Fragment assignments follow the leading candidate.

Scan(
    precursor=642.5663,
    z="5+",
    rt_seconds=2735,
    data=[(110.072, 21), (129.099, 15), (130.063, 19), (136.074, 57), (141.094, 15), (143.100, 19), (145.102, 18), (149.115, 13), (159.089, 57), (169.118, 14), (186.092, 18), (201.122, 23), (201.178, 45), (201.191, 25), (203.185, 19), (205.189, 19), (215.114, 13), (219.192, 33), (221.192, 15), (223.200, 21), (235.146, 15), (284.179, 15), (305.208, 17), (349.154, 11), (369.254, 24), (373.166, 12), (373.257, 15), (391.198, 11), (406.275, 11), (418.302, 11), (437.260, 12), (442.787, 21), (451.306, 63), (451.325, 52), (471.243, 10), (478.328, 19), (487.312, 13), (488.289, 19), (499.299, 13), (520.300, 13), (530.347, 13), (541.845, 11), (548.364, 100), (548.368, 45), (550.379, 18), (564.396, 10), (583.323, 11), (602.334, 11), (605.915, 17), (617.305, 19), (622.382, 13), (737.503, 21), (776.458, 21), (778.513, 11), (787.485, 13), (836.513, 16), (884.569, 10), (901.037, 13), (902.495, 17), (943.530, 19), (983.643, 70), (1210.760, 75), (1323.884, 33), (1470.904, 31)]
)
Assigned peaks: y1 at 451.31; y2 at 548.37; y4 at 776.46; b1 at 737.50; b1++ at 369.25; b2 at 884.57; b2++ at 442.79; b3 at 983.64; b4++ at 541.85; b5 at 1210.76; b7 at 1470.90; immonium Y at 136.07; immonium W at 159.09; cleaved tag at 305.21
Ranked matches:
1. (+304.21)-K(+304.21)FVVQLFAEEWGQYVDLPK(+304.21) (0.90)
Precursor error: -4.6 ppm | Share of listed intensity explained: 36% | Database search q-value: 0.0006 | Observed mass: 3207.795 Da | Residues whose order the peaks leave open: L6-F7, A8-V15, D16-L17

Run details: Organism: Felis catus. Recorded for this sample: time: 7 days post-infection. Proteins were proteolysed with trypsin. Measured on TripleTOF 5600.